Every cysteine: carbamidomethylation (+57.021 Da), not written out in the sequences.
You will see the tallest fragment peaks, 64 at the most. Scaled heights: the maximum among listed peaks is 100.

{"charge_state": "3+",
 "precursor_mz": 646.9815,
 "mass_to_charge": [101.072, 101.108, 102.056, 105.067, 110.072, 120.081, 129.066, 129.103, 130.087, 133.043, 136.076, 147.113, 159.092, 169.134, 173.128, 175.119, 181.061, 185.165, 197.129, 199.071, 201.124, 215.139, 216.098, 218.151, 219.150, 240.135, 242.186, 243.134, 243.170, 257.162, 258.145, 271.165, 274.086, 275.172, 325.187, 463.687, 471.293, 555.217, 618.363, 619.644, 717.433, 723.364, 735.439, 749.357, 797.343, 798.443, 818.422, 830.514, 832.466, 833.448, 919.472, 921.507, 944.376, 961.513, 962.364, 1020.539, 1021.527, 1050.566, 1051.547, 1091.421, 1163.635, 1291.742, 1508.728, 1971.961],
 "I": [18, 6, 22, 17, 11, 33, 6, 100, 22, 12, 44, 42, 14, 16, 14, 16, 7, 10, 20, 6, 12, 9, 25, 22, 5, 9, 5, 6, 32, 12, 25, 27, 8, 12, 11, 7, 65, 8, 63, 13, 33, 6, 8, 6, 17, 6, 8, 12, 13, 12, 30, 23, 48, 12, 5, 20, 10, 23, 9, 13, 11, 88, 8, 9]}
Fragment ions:
147.113 → y1
275.172 → y2
471.293 → y4
618.363 → y5
717.433 → y6
830.514 → y7
555.217 → b9++
129.103 → y1-H2O
130.087 → y1-NH3
257.162 → y2-H2O
258.145 → y2-NH3
797.343 → b7-H2O
944.376 → b8-H2O
1091.421 → b9-H2O
102.056 → a1
325.187 → PVQ internal
101.072 → imm Q
101.108 → imm K
120.081 → imm F
Call: EGDLRDEM(+15.99)M(+15.99)LVFPVQK
Conf.: strong, 90%
Other possibilities: none
Chemical formula: C83H135N21O28S2
Calculated monoisotopic mass: 1937.9227 Da
Precursor error: -0.0 ppm
Explained intensity: 45%
Measured neutral mass: 1937.923 Da
Order not shown by the fragments: E1-M9, P13-V14

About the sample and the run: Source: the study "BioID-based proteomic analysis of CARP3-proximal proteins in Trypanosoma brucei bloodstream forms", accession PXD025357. The sample comes from Trypanosoma brucei. Sample details: material: cells; time: bloodstream form. Cleaved with trypsin. Instrument used: Q Exactive. Multiply charged fragments may be listed at their singly charged m/z, since the data were charge-deconvoluted.